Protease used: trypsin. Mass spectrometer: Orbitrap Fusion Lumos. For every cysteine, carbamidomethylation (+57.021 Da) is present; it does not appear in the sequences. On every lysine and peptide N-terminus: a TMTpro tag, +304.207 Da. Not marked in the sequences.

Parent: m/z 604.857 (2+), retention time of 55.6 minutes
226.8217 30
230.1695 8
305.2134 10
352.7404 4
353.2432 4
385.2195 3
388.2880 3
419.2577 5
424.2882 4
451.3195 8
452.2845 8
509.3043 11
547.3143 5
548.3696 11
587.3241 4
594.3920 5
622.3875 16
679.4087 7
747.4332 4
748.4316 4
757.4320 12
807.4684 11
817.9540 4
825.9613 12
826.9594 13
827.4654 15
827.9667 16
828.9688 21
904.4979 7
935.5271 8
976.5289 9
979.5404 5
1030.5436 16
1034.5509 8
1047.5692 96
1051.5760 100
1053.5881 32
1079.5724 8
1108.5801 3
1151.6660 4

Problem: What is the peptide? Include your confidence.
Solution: FGIGQQVR
Estimated probability: 0.99

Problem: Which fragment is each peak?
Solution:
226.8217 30 unknown
230.1695 8 unknown
305.2134 10 intact tag
352.7404 4 unknown
353.2432 4 unknown
385.2195 3 y3-NH3+
388.2880 3 unknown
419.2577 5 unknown
424.2882 4 a1+
451.3195 8 unknown
452.2845 8 b1+
509.3043 11 b2+
547.3143 5 unknown
548.3696 11 unknown
587.3241 4 y5+
594.3920 5 a3+
622.3875 16 b3+
679.4087 7 b4+
747.4332 4 unknown
748.4316 4 unknown
757.4320 12 y7+
807.4684 11 b5+
817.9540 4 unknown
825.9613 12 unknown
826.9594 13 unknown
827.4654 15 unknown
827.9667 16 unknown
828.9688 21 unknown
904.4979 7 unknown
935.5271 8 b6+
976.5289 9 unknown
979.5404 5 unknown
1030.5436 16 unknown
1034.5509 8 unknown
1047.5692 96 unknown
1051.5760 100 unknown
1053.5881 32 unknown
1079.5724 8 unknown
1108.5801 3 unknown
1151.6660 4 unknown